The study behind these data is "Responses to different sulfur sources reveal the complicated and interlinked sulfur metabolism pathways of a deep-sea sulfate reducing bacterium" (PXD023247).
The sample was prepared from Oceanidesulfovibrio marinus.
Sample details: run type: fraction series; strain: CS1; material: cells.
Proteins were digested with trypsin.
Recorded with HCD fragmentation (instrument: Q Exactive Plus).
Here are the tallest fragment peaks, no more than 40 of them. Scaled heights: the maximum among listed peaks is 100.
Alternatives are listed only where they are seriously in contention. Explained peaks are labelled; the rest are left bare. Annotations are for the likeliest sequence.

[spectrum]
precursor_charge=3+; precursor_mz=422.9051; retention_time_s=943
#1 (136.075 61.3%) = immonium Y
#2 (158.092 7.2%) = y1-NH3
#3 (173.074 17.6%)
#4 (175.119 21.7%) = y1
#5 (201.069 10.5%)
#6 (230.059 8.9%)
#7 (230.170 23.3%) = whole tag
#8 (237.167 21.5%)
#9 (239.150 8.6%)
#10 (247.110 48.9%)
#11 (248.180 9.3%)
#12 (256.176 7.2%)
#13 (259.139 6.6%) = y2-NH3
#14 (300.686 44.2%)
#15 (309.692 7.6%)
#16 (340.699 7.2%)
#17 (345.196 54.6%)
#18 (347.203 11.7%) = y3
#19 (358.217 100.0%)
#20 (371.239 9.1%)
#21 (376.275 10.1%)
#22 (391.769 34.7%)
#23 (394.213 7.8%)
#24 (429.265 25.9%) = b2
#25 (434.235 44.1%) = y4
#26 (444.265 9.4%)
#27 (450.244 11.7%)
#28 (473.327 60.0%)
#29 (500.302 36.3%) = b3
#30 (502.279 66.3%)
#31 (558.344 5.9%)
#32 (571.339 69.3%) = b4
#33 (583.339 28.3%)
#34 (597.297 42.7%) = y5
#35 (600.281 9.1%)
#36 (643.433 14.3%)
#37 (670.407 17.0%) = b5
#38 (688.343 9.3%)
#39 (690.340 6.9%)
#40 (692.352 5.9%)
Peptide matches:
* (+229.16)-QAAAVYSATR	very strong, 99%
Calculated mass: 1265.6931 Da
Precursor error: +0.3 ppm
Share of listed intensity explained: 37%
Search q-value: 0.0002
Neutral mass: 1265.693 Da